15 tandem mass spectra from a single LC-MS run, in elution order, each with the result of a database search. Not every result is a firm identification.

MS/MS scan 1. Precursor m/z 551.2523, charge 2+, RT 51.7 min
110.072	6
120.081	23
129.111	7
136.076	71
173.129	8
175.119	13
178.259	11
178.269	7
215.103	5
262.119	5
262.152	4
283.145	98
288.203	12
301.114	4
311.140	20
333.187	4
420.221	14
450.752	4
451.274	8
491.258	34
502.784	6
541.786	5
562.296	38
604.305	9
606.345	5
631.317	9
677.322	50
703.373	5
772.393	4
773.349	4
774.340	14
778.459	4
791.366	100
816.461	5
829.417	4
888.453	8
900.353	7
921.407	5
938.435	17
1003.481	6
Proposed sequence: YFNN(deam)AASASR
Est. probability: 0.99
Theoretical neutral mass: 1100.4887 Da
Precursor error: +1.2 ppm
Bond coverage: 9 of 9
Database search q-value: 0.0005
Protein match: Protein HflC (hflC, Q2K6H1)
Taxon: Rhizobium etli
Observed mass: 1100.490 Da
Annotated peaks:
* 120.081 = imm. F
* 136.076 = imm. Y
* 175.119 = y1
* 262.119 = int FN
* 262.152 = y2
* 283.145 = a2
* 301.114 = int NN(deam)A
* 311.140 = b2
* 333.187 = y3
* 420.221 = y4
* 491.258 = y5
* 562.296 = y6
* 677.322 = y7
* 773.349 = y8-H2O
* 774.340 = y8-NH3
* 791.366 = y8
* 921.407 = y9-NH3
* 938.435 = y9

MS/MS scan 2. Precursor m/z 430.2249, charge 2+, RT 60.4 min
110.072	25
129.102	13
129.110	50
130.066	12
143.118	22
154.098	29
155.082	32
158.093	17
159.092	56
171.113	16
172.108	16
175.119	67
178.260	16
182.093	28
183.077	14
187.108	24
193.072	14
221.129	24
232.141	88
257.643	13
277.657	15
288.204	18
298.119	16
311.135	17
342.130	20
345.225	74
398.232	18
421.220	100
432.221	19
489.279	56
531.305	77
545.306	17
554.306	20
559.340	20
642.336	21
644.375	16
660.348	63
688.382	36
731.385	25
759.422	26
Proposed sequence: QAQ(deam)WLGR
Est. probability: 0.99
Theoretical neutral mass: 858.4348 Da
Precursor error: +0.5 ppm
Bond coverage: 6 of 6
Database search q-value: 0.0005
Protein match: Peptidoglycan-associated lipoprotein (omp2, Q2K4L9)
Taxon: Rhizobium etli
Observed mass: 858.435 Da
Annotated peaks:
* 143.118 = int LG-CO
* 158.093 = y1-NH3
* 159.092 = imm. W
* 171.113 = int LG
* 172.108 = a2
* 175.119 = y1
* 182.093 = b2-H2O
* 183.077 = b2-NH3
* 232.141 = y2
* 257.643 = y4-NH3^2+
* 311.135 = b3-H2O
* 345.225 = y3
* 421.220 = prec-H2O^2+
* 531.305 = y4
* 660.348 = y5
* 731.385 = y6

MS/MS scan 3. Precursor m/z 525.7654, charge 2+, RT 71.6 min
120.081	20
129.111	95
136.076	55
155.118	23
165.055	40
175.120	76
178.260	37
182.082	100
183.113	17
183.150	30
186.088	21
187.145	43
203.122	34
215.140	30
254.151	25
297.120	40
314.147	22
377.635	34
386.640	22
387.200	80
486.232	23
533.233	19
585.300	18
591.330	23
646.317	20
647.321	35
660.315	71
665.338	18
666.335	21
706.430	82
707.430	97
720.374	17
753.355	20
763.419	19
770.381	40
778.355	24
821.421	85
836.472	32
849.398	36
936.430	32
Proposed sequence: LSAMLDDAGR with an M+2 precursor
Est. probability: 0.60
Observed mass: 1049.516 Da (M+2 peak)
Annotated peaks:
* 175.120 = y1
* 183.113 = b2-H2O
* 254.151 = b3-H2O
* 533.233 = y5
* 646.317 = y6
* 647.321 = y6 iso1

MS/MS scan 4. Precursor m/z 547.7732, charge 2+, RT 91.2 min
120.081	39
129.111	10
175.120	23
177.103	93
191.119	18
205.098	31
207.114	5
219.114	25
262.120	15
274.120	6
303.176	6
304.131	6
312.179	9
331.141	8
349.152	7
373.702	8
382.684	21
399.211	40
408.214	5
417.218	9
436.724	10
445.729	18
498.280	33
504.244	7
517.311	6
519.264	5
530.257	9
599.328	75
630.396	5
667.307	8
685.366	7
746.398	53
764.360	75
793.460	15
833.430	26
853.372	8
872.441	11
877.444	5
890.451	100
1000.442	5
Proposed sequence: GFGSFTVSHR
Est. probability: 0.99
Theoretical neutral mass: 1093.5305 Da
Precursor error: +1.2 ppm
Bond coverage: 9 of 9
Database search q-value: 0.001
Protein match: Bacterial nucleoid DNA-binding protein (hrm, Q2K9U4)
Taxon: Rhizobium etli
Observed mass: 1093.532 Da
Cleavage: one end was not made by the enzyme
Annotated peaks:
* 120.081 = imm. F
* 175.120 = y1
* 177.103 = a2
* 205.098 = b2
* 262.120 = b3
* 312.179 = y2
* 331.141 = b4-H2O
* 349.152 = b4
* 373.702 = y6^2+
* 399.211 = y3
* 408.214 = y7-H2O^2+
* 417.218 = y7^2+
* 436.724 = y8-H2O^2+
* 445.729 = y8^2+
* 498.280 = y4
* 519.264 = y9^2+
* 599.328 = y5
* 746.398 = y6
* 833.430 = y7
* 872.441 = y8-H2O
* 890.451 = y8

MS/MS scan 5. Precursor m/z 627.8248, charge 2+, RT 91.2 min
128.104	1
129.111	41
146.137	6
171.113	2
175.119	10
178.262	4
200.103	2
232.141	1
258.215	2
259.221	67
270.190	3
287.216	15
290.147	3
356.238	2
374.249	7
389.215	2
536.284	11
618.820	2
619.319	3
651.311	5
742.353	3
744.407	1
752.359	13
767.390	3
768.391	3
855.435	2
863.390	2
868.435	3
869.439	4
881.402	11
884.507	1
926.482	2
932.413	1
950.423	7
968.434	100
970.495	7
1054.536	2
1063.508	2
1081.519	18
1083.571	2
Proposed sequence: AQQAIGAYFER with an M+1 precursor
Est. probability: 0.40
Observed mass: 1253.635 Da (M+1 peak)
Annotated peaks:
* 175.119 = y1
* 200.103 = b2
* 742.353 = y6
* 855.435 = y7
* 926.482 = y8
* 1054.536 = y9

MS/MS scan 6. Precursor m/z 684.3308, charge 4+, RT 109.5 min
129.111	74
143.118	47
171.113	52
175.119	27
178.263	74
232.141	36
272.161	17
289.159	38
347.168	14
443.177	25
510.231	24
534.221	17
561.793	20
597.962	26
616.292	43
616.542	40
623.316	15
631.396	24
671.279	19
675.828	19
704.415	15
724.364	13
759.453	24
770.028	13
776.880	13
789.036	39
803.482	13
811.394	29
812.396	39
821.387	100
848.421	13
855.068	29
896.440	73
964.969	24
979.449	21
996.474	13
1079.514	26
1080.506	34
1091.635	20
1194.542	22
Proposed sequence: AVTPGTYDHPAASVEDMYRPELSAR with an M+1 precursor
Est. probability: 0.90
Theoretical neutral mass: 2732.2864 Da
Bond coverage: 10 of 24
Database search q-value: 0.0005
Protein match: Hypothetical conserved protein (RHE_PE00010, Q2K005)
Taxon: Rhizobium etli
Observed mass: 2733.294 Da (M+1 peak)
Annotated peaks:
* 143.118 = a2
* 171.113 = b2
* 175.119 = y1
* 272.161 = b3
* 534.221 = int PGTYD
* 561.793 = y9^2+
* 597.962 = y16^3+
* 616.292 = y22^4+
* 616.542 = y22^4+ iso1
* 671.279 = int PGTYDH
* 770.028 = y20^3+
* 776.880 = y13^2+
* 789.036 = y21^3+
* 812.396 = y14^2+
* 821.387 = y22^3+
* 855.068 = y23^3+
* 896.440 = y16^2+
* 964.969 = y17^2+

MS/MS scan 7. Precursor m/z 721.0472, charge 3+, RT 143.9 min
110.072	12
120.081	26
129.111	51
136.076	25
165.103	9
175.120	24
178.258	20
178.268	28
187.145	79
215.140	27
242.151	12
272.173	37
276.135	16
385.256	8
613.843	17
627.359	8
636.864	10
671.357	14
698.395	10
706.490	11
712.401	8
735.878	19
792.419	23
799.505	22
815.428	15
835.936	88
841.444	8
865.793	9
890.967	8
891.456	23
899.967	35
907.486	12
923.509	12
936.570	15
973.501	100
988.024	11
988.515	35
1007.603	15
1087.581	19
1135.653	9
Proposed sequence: TIFQSLEDRFPQAGQGPLR with an M+1 precursor
Est. probability: 0.99
Theoretical neutral mass: 2159.1124 Da
Bond coverage: 12 of 18
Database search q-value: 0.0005
Protein match: Probable ATP-binding protein YbiT (RHE_PB00012, Q2K1U2)
Taxon: Rhizobium etli
Observed mass: 2160.120 Da (M+1 peak)
Annotated peaks:
* 120.081 = imm. F
* 175.120 = y1
* 187.145 = a2
* 215.140 = b2
* 276.135 = int FQ
* 385.256 = y3
* 613.843 = y11^2+
* 627.359 = y6
* 671.357 = y12^2+
* 698.395 = y7
* 735.878 = y13^2+
* 792.419 = y14^2+
* 835.936 = y15^2+
* 890.967 = y16-H2O^2+
* 891.456 = y16-NH3^2+
* 899.967 = y16^2+
* 923.509 = y9
* 973.501 = y17^2+

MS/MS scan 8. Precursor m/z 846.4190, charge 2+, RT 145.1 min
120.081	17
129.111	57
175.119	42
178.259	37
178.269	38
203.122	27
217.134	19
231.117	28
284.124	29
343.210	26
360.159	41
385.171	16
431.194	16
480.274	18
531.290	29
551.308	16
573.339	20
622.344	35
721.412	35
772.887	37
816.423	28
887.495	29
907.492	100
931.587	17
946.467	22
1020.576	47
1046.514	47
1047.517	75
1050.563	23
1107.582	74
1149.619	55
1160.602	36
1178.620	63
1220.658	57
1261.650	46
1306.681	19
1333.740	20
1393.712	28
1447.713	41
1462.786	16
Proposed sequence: FPGETITEGLDGLGER with an M+1 precursor
Est. probability: 0.85
Theoretical neutral mass: 1689.8210 Da
Bond coverage: 5 of 15
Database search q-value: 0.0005
Protein match: Fructose-bisphosphate aldolase (fbaB, Q2K4I0)
Taxon: Rhizobium etli
Observed mass: 1690.823 Da (M+1 peak)
Annotated peaks:
* 120.081 = imm. F
* 175.119 = y1
* 217.134 = a2
* 431.194 = b4
* 531.290 = y5
* 816.423 = y8
* 1046.514 = y10
* 1047.517 = y10 iso1

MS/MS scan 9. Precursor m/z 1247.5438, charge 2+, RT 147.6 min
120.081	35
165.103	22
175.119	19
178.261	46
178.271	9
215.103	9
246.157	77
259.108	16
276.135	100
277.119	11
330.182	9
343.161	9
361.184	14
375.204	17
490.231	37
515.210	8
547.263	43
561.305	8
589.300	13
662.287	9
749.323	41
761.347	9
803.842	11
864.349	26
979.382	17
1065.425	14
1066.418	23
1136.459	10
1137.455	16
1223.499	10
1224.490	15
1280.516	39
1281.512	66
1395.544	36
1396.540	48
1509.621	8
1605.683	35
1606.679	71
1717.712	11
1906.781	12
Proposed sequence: FQVDVGDQPLNGSASN(deam)DSDWDAR
Est. probability: 0.65
Runners-up: FQVDVGDQPLN(deam)GSASNDSDWDAR, 0.30
Observed mass: 2493.073 Da
Annotated peaks (top candidate):
* 120.081 = imm. F
* 175.119 = y1
* 215.103 = int VD
* 246.157 = y2
* 259.108 = b2-NH3
* 276.135 = b2
* 343.161 = int QVD
* 361.184 = y3
* 375.204 = b3
* 490.231 = b4
* 547.263 = y4
* 561.305 = a5
* 589.300 = b5
* 662.287 = y5
* 749.323 = y6
* 761.347 = b7
* 864.349 = y7
* 979.382 = y8
* 1066.418 = y9
* 1137.455 = y10
* 1224.490 = y11
* 1281.512 = y12
* 1395.544 = y13
* 1396.540 = y13 iso1
* 1605.683 = y15

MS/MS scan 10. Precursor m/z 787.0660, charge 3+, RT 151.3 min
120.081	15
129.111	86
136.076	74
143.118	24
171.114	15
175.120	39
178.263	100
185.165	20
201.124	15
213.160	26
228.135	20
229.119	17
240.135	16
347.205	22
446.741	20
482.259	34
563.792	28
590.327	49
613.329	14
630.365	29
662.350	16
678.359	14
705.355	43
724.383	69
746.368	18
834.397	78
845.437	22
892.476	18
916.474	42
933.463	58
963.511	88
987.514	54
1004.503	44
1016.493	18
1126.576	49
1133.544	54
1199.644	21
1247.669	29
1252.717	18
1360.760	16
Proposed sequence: HLM(ox)VNIPAAYVEAVEDGSVATR with an M+1 precursor
Est. probability: 0.99
Theoretical neutral mass: 2357.1685 Da
Bond coverage: 12 of 21
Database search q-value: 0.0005
Protein match: Peptidoglycan binding protein (Involved in cell wall degradation) (RHE_CH01507, Q2KA26)
Taxon: Rhizobium etli
Observed mass: 2358.176 Da (M+1 peak)
Annotated peaks:
* 136.076 = imm. Y
* 143.118 = int AV-CO
* 171.114 = int AV
* 175.120 = y1
* 201.124 = int VE-CO
* 228.135 = int NI
* 229.119 = int VE
* 240.135 = int PAA
* 347.205 = y3
* 446.741 = b8^2+
* 482.259 = b9^2+
* 563.792 = b10^2+
* 590.327 = y6
* 613.329 = b11^2+
* 705.355 = y7
* 724.383 = b6
* 834.397 = y8
* 892.476 = b8
* 933.463 = y9
* 963.511 = b9
* 1004.503 = y10
* 1126.576 = b10
* 1133.544 = y11

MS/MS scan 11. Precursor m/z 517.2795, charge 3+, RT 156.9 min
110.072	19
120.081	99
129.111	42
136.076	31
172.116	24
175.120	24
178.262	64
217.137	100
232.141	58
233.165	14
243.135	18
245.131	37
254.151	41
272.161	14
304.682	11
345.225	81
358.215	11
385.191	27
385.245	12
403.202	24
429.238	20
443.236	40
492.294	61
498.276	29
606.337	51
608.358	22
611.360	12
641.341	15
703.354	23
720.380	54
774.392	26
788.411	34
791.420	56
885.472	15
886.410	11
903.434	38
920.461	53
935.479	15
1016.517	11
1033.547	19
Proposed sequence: MIGTILEANNFLGR with an M+1 precursor
Est. probability: 0.99
Theoretical neutral mass: 1547.8130 Da
Bond coverage: 11 of 13
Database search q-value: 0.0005
Protein match: Large ribosomal subunit assembly factor BipA (typA, Q2K3C5)
Taxon: Rhizobium etli
Observed mass: 1548.817 Da (M+1 peak)
Annotated peaks:
* 120.081 = imm. F
* 175.120 = y1
* 217.137 = a2
* 232.141 = y2
* 243.135 = int LE
* 245.131 = b2
* 254.151 = int IGT-H2O
* 272.161 = int IGT
* 345.225 = y3
* 385.191 = b4-H2O
* 385.245 = int IGTI
* 403.202 = b4
* 492.294 = y4
* 498.276 = b5-H2O
* 606.337 = y5
* 611.360 = b6-H2O
* 703.354 = y6-NH3
* 720.380 = y6
* 774.392 = y7-NH3
* 791.420 = y7
* 903.434 = y8-NH3
* 920.461 = y8
* 1016.517 = y9-NH3
* 1033.547 = y9

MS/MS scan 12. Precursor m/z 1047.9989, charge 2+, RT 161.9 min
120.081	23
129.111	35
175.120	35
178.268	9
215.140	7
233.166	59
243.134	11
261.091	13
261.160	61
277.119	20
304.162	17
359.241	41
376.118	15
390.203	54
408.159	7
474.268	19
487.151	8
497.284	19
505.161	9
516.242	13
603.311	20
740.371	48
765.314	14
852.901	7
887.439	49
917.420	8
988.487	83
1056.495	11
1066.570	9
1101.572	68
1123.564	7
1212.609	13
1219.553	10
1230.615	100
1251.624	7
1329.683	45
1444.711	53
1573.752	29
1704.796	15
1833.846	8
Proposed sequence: LFEMEDVELTFHEDALR with an M+1 precursor
Est. probability: 0.99
Theoretical neutral mass: 2092.9776 Da
Bond coverage: 14 of 16
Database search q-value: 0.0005
Protein match: ATP-dependent Clp protease ATP-binding subunit ClpX (clpX, Q2K9U6)
Taxon: Rhizobium etli
Observed mass: 2093.983 Da (M+1 peak)
Annotated peaks:
* 120.081 = imm. F
* 175.120 = y1
* 215.140 = int LT
* 233.166 = a2
* 243.134 = int EL
* 261.091 = int EM
* 261.160 = b2
* 277.119 = int FE
* 359.241 = y3
* 376.118 = int MED
* 390.203 = b3
* 408.159 = int FEM
* 474.268 = y4
* 505.161 = int EMED
* 603.311 = y5
* 740.371 = y6
* 765.314 = b6
* 852.901 = y14^2+
* 887.439 = y7
* 917.420 = y15^2+
* 988.487 = y8
* 1101.572 = y9
* 1212.609 = y10-H2O
* 1230.615 = y10
* 1329.683 = y11
* 1444.711 = y12
* 1573.752 = y13
* 1704.796 = y14
* 1833.846 = y15

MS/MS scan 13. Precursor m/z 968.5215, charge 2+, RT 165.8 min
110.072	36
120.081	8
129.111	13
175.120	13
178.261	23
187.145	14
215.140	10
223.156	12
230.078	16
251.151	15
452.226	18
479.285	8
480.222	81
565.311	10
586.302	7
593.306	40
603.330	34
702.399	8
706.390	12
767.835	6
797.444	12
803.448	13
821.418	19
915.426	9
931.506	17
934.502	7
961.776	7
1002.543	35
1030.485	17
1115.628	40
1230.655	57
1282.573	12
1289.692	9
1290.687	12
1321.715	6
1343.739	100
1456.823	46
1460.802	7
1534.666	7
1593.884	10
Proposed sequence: NN(deam)IHIIDLAQTVPMLSR
Est. probability: 0.55
Runners-up: N(deam)NIHIIDLAQTVPMLSR, 0.45
Protein match: Small ribosomal subunit protein uS2 (rpsB, Q2K8Y7)
Taxon: Rhizobium etli
Observed mass: 1935.028 Da
Annotated peaks (top candidate):
* 110.072 = imm. H
* 175.120 = y1
* 223.156 = int IH-CO
* 230.078 = b2
* 251.151 = int IH
* 452.226 = a4
* 480.222 = b4
* 565.311 = a5
* 586.302 = y5-NH3
* 593.306 = b5
* 603.330 = y5
* 702.399 = y6
* 706.390 = b6
* 797.444 = y14^2+
* 803.448 = y7
* 821.418 = b7
* 931.506 = y8
* 934.502 = b8
* 1002.543 = y9
* 1115.628 = y10
* 1230.655 = y11
* 1343.739 = y12
* 1456.823 = y13
* 1593.884 = y14

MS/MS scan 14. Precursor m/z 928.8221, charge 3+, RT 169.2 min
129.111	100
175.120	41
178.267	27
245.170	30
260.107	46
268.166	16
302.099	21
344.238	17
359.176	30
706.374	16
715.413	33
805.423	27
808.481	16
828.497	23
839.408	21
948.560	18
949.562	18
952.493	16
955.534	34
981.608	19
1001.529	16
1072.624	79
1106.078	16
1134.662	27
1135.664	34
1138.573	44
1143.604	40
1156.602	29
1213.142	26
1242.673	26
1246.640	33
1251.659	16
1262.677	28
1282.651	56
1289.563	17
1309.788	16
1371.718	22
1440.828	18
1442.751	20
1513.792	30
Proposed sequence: VC(cam)VLTEGDIRDPDLQPFIGGLAIER with an M+1 precursor
Est. probability: 0.90
Theoretical neutral mass: 2782.4324 Da
Bond coverage: 9 of 24
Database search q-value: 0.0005
Protein match: Hypothetical conserved protein (RHE_CH01516, Q2KA17)
Taxon: Rhizobium etli
Observed mass: 2783.444 Da (M+1 peak)
Annotated peaks:
* 175.120 = y1
* 260.107 = b2
* 302.099 = int EGD
* 359.176 = b3
* 715.413 = y7
* 828.497 = y8
* 955.534 = y17^2+
* 1072.624 = y10
* 1106.078 = y20^2+
* 1156.602 = y21^2+
* 1213.142 = y22^2+
* 1262.677 = y23^2+

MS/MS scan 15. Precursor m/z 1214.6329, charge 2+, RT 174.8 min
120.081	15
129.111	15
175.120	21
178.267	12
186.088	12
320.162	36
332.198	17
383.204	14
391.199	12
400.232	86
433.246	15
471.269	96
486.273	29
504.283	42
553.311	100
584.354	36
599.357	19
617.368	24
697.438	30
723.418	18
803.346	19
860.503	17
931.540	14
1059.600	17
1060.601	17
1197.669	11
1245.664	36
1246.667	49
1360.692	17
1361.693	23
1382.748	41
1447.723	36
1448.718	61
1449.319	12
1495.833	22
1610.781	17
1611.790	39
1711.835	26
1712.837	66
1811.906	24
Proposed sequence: TAFIALVTYSDGEQAYIIAPQR with an M+1 precursor
Est. probability: 0.99
Theoretical neutral mass: 2426.2482 Da
Bond coverage: 17 of 21
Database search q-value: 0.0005
Protein match: Large ribosomal subunit protein uL2 (rplB, Q2K9L3)
Taxon: Rhizobium etli
Observed mass: 2427.251 Da (M+1 peak)
Annotated peaks:
* 120.081 = imm. F
* 175.120 = y1
* 320.162 = b3
* 332.198 = int AFI
* 383.204 = y3-NH3
* 400.232 = y3
* 433.246 = b4
* 471.269 = y4
* 486.273 = b5-H2O
* 504.283 = b5
* 584.354 = y5
* 599.357 = b6-H2O
* 617.368 = b6
* 697.438 = y6
* 860.503 = y7
* 931.540 = y8
* 1059.600 = y9
* 1060.601 = y9 iso1
* 1245.664 = y11
* 1246.667 = y11 iso1
* 1360.692 = y12
* 1361.693 = y12 iso1
* 1447.723 = y13
* 1448.718 = y13 iso1
* 1610.781 = y14
* 1611.790 = y14 iso1
* 1711.835 = y15
* 1712.837 = b16-H2O

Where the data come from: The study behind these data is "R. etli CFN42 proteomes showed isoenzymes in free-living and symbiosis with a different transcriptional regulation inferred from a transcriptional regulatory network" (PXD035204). Source organism: Rhizobium etli CFN 42. Cells lysed in urea/CHAPS, reduced, alkylated with IAA, ethanol-precipitated, lysines chemically acetylated, trypsin-digested, SDC removed; nano-LC-MS/MS on Orbitrap, MaxQuant label-free identification. Conditions of this sample: strain: CFN42; material: free-living cells; setting: free-living culture; time: 6 h growth; medium: minimal medium with ammonium chloride and succinate. Proteins were proteolysed with trypsin. Instrument = LTQ; fragmentation = HCD.